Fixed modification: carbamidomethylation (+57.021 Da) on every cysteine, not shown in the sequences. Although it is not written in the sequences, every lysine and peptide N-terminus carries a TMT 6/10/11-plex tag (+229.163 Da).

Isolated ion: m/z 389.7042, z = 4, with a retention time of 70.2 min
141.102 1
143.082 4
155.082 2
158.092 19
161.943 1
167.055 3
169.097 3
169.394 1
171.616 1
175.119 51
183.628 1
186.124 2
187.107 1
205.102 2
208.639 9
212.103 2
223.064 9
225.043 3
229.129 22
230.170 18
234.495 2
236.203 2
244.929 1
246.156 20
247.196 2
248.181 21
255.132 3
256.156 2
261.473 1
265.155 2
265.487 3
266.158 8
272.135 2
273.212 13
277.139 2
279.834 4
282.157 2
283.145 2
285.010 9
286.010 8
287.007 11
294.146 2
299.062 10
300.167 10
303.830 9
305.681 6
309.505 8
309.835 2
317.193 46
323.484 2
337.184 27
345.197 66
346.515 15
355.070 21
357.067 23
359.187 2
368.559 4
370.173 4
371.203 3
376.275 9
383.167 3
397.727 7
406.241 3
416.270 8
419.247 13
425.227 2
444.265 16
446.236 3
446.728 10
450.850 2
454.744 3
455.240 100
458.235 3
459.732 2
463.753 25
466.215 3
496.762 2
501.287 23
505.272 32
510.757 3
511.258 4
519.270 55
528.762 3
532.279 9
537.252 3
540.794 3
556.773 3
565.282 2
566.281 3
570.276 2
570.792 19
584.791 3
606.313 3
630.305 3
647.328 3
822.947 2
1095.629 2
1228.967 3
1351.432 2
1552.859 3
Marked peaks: 175.12 = y1 +R, 246.16 = y2 +A, 317.19 = y3 +A, 519.27 = y5 +MA, 647.33 = y6 +Q, 459.73 = y8++ +RD, 556.77 = y10++ +GH, 345.20 = b1 +D, 444.27 = b2 +V, 501.29 = b3 +G, 397.73 = b5++ +HR, 265.49 = b5+++, 455.24 = b6++ +D, 303.83 = b6+++, 346.52 = b7+++ +Q, 584.79 = b8++ +M, 158.09 = y1-NH3, 229.13 = y2-NH3, 300.17 = y3-NH3, 371.20 = y4-NH3, 630.31 = y6-NH3, 446.24 = b6-H2O++, 446.73 = b6-NH3++, 510.76 = b7-NH3++, 416.27 = a2, 143.08 = internal-AA, 272.14 = internal-RD, 466.22 = internal-GHRD, 537.25 = internal-HRDQ, 230.17 = intact tag, 511.26 = b7-NH3++ isotope
Shortlist:
#1 DVGHRDQMAAAR (prob. 0.99)
Modifications: only the fixed ones
Formula: C60[13C]4H107N22[15N]O20S
Calculated mass: 1554.7888 Da
Matched intensity: 57%
Bonds covered: 11 of 11
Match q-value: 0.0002
Protein match: Catenin alpha-1 (CTNNA1, P35221)
Neutral mass: 1554.788 Da
Residues whose order the peaks leave open: none

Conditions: The sample under study is from Homo sapiens. Experimental condition: material: lung tissue; clinical group: never-smoker lung adenocarcinoma without EGFR or ALK alteration; extract: tryptic peptides, high-pH reversed-phase fraction, global proteome; fraction: 17. Digestion: trypsin. Which instrument and fragmentation? Q Exactive and HCD.